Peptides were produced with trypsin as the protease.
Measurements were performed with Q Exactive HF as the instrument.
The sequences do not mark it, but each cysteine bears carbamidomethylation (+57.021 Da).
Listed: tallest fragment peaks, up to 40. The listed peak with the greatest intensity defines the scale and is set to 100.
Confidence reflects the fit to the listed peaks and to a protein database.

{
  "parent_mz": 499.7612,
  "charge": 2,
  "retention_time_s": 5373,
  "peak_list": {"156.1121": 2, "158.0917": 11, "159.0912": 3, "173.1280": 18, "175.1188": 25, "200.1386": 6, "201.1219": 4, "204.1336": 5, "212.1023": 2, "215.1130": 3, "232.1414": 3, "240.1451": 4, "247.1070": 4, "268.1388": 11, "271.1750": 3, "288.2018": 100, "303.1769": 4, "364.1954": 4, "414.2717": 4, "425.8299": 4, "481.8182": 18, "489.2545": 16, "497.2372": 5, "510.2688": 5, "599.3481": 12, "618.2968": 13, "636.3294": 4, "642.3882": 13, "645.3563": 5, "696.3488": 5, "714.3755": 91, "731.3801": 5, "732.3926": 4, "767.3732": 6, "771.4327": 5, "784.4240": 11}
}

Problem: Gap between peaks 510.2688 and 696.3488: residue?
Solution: Gap 186.0800: tryptophan (W), residue mass 186.0793.

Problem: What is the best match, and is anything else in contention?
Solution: [Gln->pyro-Glu]-QRIEWAGR - secure, 99%

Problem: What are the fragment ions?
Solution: {"158.0917": "y1-NH3", "159.0912": "Imm-W", "175.1188": "y1", "215.1130": "y2-NH3", "232.1414": "y2", "240.1451": "a2", "268.1388": "b2", "303.1769": "y3", "364.1954": "b3-NH3", "489.2545": "y4", "510.2688": "b4", "618.2968": "y5", "696.3488": "b5", "731.3801": "y6", "767.3732": "b6"}

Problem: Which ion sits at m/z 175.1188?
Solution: m/z 175.1188 is y1: the last residue (R), charge 1+.